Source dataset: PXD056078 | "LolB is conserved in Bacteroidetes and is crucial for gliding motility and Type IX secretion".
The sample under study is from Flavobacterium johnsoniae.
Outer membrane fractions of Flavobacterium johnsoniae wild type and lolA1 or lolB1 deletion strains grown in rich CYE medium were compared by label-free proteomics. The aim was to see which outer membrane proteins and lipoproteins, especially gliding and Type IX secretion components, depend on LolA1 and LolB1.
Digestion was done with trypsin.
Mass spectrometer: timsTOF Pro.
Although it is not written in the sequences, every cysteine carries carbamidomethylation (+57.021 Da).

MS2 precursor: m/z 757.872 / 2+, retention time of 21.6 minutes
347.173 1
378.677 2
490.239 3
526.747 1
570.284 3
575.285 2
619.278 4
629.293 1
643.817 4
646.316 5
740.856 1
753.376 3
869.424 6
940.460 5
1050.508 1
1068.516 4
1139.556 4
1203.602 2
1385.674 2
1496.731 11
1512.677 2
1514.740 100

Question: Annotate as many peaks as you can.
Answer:
490.239: y4
619.278: y5
378.677: y6++
869.424: y7
940.460: y8
1068.516: y9
643.817: y11++
1385.674: y12
575.285: b5
646.316: b6
1139.556: b10
570.284: b10++
1050.508: y9-H2O
629.293: b6-NH3
1514.740: parent
347.173: int(FAQ)

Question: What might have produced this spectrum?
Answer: EVFAQAIHENSNR
Chance of being right: 0.99

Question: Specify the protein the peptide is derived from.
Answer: Sigma-54-dependent Fis family transcriptional regulator (BKM63_11045, A0A1J7BU88), residues 178 to 190 (not unique: other genes encoding it, 1).